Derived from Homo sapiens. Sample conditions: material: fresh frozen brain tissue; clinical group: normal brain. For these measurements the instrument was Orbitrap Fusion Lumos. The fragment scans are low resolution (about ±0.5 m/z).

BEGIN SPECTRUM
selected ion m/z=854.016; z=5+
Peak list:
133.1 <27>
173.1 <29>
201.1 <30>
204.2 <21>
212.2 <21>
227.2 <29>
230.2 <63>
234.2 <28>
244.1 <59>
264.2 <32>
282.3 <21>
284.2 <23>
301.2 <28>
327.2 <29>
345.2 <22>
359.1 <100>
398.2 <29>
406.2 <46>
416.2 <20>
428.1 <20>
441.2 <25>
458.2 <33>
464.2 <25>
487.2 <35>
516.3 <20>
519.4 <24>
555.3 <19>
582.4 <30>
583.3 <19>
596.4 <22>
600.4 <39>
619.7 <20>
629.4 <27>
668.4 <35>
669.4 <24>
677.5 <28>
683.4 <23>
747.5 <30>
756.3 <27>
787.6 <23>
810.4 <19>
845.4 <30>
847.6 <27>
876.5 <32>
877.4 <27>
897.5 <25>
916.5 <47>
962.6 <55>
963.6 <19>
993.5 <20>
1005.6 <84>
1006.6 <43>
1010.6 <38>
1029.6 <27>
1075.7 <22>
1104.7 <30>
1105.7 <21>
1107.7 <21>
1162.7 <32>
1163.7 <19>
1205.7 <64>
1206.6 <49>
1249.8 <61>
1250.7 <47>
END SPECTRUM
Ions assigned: none
Peptide call: unassigned
Measured neutral mass: 4265.044 Da